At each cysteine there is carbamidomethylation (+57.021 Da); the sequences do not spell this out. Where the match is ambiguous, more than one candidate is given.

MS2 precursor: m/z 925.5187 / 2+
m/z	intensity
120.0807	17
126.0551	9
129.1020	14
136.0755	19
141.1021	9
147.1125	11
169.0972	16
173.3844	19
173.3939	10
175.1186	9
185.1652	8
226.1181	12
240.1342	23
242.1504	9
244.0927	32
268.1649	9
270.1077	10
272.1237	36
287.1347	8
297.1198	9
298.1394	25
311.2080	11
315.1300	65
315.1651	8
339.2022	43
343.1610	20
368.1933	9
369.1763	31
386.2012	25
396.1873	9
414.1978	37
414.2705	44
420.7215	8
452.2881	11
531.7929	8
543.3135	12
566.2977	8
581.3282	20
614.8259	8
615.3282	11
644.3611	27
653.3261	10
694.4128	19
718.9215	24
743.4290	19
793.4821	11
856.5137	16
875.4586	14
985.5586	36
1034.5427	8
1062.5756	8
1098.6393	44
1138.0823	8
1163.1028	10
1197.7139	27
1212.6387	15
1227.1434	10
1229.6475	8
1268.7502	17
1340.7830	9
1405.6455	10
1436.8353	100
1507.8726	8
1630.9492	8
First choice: VGDAAPAAVIELVTEPVAK, probability 99%
PTMs: none
Chemical formula: C83H140N20O27
Calculated monoisotopic mass: 1849.0197 Da
Cleavages seen: 13 of 18
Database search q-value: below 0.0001
Measured neutral mass: 1849.023 Da
Explained peaks:
120.0807	17	?
126.0551	9	?
129.1020	14	a2
136.0755	19	?
141.1021	9	int. AP-28
147.1125	11	y1
169.0972	16	int. AP
173.3844	19	?
173.3939	10	?
175.1186	9	?
185.1652	8	?
226.1181	12	?
240.1342	23	int. AAP
242.1504	9	int. AAV
244.0927	32	int. GDA
268.1649	9	int. PVA
270.1077	10	?
272.1237	36	b3
287.1347	8	?
297.1198	9	?
298.1394	25	?
311.2080	11	?
315.1300	65	int. GDAA
315.1651	8	a4
339.2022	43	int. PAAV
343.1610	20	b4
368.1933	9	?
369.1763	31	?
386.2012	25	a5
396.1873	9	b5-18
414.1978	37	b5
414.2705	44	y4
420.7215	8	?
452.2881	11	int. PAAVI
531.7929	8	?
543.3135	12	y5
566.2977	8	?
581.3282	20	int. PAAVIE
614.8259	8	?
615.3282	11	?
644.3611	27	y6
653.3261	10	b8
694.4128	19	?
718.9215	24	y14(2+)
743.4290	19	y7
793.4821	11	?
856.5137	16	y8
875.4586	14	?
985.5586	36	y9
1034.5427	8	?
1062.5756	8	?
1098.6393	44	y10
1138.0823	8	?
1163.1028	10	?
1197.7139	27	y11
1212.6387	15	?
1227.1434	10	?
1229.6475	8	?
1268.7502	17	y12
1340.7830	9	?
1405.6455	10	?
1436.8353	100	y14
1507.8726	8	y15
1630.9492	8	?

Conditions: Sample details: organism: human gut microbiota; material: fecal microbes (stool). Digestion: trypsin. Fragmentation: HCD; instrument: Orbitrap Fusion.